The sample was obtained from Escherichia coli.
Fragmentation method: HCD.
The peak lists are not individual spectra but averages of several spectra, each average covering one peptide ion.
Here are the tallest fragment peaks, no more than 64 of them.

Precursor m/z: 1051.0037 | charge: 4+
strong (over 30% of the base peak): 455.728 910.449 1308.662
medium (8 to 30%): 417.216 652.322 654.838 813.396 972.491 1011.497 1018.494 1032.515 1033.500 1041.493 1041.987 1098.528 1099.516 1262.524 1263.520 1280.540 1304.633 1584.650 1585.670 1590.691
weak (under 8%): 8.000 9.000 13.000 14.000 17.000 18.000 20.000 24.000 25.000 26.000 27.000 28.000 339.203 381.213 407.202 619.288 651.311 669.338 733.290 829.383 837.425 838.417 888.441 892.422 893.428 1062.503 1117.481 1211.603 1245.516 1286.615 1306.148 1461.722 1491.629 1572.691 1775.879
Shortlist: {"QLNESEQSGSGYPGGVPGALSNQPAPANNAPISTPPANQNNR": "fairly confident"}
Modified residues: none
Matched intensity: 63%
Bond coverage: 12 of 41
Species: Escherichia coli
Stretches of unproven order: Q1-G11, P13-G15, P17-Q23, P24-A25, P26-A30, P36-R42
Peak identities:
m/z 910.449: y8
m/z 1308.662: y12
m/z 455.728: y8^2
m/z 1098.528: y10
m/z 1280.540: b12
m/z 1590.691: b16
m/z 1011.497: y9
m/z 813.396: y7
m/z 972.491: y19^2
m/z 1099.516: y10 M+1
m/z 1263.520: b12-17
m/z 654.838: y12^2
m/z 1262.524: b12-18
m/z 1306.148: y26^2
m/z 1117.481: b11
m/z 888.441: y17^2
m/z 1572.691: b16-18
m/z 893.428: y8-17
m/z 1775.879: y17
m/z 1211.603: y11
m/z 339.203: int(PGAL)
m/z 407.202: y7^2
m/z 1491.629: b15